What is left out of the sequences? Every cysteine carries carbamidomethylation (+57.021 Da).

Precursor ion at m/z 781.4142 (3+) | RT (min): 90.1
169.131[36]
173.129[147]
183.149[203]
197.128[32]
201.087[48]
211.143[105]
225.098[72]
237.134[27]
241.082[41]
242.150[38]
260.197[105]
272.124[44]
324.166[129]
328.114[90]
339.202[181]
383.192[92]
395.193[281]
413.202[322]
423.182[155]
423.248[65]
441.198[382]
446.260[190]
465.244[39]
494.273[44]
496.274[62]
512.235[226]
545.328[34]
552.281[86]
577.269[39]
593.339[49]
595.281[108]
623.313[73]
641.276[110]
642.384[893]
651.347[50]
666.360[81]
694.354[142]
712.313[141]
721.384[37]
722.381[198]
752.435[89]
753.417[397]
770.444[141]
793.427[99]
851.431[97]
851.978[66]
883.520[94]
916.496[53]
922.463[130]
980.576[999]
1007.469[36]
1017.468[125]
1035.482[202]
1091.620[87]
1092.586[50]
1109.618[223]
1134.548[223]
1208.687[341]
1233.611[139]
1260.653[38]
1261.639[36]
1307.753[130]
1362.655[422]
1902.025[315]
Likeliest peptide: (-17.03)-QESIAEAVSHVVEPIQPVGELK (prob. 99%)
Modified residues: cyclisation to pyroglutamate on the N-terminus
Bond coverage: 16 of 21
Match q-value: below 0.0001
Precursor neutral mass: 2341.221 Da
Stretches of unproven order: Q1-E2, V8-H10, G19-E20, L21-K22
Fragment matches: {"183.149": "internal PI-CO", "197.128": "internal PV", "201.087": "internal AE", "211.143": "internal PI", "225.098": "internal SH", "237.134": "internal HV", "241.082": "b(2)", "242.150": "internal IQ", "260.197": "y(2)", "272.124": "internal AEA", "324.166": "internal VSH", "328.114": "b(3)", "339.202": "internal PIQ", "383.192": "internal PVGE", "413.202": "a(4)", "423.182": "b(4)-H2O", "441.198": "b(4)", "446.260": "y(4)", "465.244": "internal HVVE", "496.274": "internal PVGEL", "512.235": "b(5)", "545.328": "y(5)", "641.276": "b(6)", "642.384": "y(6)", "712.313": "b(7)", "752.435": "y(7)-H2O", "753.417": "y(7)-NH3", "770.444": "y(7)", "883.520": "y(8)", "980.576": "y(9)", "1017.468": "b(10)-H2O", "1035.482": "b(10)", "1091.620": "y(10)-H2O", "1092.586": "y(10)-NH3", "1109.618": "y(10)", "1134.548": "b(11)", "1208.687": "y(11)", "1233.611": "b(12)", "1307.753": "y(12)", "1362.655": "b(13)", "1902.025": "y(18)"}

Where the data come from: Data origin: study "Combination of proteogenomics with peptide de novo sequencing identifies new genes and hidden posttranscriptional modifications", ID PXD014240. In terms of species, the sample is from Sordaria macrospora. Protease used: trypsin.